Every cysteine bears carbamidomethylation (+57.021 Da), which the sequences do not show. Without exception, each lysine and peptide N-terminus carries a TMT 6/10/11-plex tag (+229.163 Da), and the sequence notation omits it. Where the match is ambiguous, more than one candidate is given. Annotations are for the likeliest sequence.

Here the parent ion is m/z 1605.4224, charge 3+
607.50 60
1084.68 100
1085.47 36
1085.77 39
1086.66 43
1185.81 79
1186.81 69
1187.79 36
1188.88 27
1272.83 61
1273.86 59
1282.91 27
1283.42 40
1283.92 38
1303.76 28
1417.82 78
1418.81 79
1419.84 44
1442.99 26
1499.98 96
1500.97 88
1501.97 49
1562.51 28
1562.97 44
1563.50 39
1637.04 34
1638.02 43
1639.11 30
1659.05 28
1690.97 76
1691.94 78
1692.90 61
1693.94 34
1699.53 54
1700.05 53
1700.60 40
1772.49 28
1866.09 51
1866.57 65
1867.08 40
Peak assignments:
* 1185.81 = y10
* 1272.83 = y11
* 1442.99 = y13
* 1499.98 = y14
* 1637.04 = y15
* 1562.51 = y28++
* 607.50 = b3
* 1084.68 = b7
* 1417.82 = b10
* 1690.97 = b12
* 1186.81 = y10 iso1
* 1273.86 = y11 iso1
* 1418.81 = b10 iso1
* 1500.97 = y14 iso1
* 1638.02 = y15 iso1
* 1691.94 = b12 iso1
Suggested sequence: VYDACMDAFDCLPLAALMN(+0.98)QQFLCVHGGLSPEINTLDDIR via the M+1 peak 0.35; VYDACMDAFDCLPLAALMNQQFLCVHGGLSPEIN(+0.98)TLDDIR via the M+1 peak 0.10; none of these 0.55

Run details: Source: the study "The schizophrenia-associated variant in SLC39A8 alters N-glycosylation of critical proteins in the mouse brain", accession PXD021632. Organism(s): Mus musculus. Proteins were proteolysed with trypsin. Spectra were recorded on Orbitrap Fusion Lumos using CID fragmentation. The fragment scans are low resolution (about ±0.5 m/z).